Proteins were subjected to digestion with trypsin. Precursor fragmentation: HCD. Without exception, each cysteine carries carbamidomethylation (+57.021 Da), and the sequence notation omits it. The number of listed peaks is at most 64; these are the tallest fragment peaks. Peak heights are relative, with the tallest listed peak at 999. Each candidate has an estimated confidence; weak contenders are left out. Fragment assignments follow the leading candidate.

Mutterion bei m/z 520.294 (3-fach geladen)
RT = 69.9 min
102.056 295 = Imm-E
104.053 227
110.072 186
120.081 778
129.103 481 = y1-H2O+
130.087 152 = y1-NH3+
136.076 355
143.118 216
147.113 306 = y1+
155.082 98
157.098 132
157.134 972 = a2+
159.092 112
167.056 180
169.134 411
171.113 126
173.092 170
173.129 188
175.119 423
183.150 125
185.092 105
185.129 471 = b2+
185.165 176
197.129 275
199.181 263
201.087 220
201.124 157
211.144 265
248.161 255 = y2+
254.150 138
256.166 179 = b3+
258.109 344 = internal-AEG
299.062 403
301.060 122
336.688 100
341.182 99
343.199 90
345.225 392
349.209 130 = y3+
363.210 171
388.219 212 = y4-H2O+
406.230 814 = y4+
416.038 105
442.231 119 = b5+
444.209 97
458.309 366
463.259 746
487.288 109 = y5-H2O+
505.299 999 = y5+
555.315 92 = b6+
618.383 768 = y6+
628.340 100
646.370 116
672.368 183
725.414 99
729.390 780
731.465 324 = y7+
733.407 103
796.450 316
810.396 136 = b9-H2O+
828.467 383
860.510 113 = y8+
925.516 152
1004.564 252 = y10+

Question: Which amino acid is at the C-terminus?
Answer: Lysine [K].

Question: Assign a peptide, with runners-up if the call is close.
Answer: AIAEGLGSELLVGTTK (near certain, 99%)

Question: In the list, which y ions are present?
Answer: y1, y2, y3, y4, y5, y6, y7, y8 and y10.

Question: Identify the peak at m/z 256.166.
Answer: m/z 256.166 is due to b3+, that is, the first 3 residues (AIA), charge 1+.

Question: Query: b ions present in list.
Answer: b2, b3, b5 and b6.

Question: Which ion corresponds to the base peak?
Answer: The peak at m/z 505.299 is the ion y5+, which here means the last 5 residues (VGTTK), charge 1+.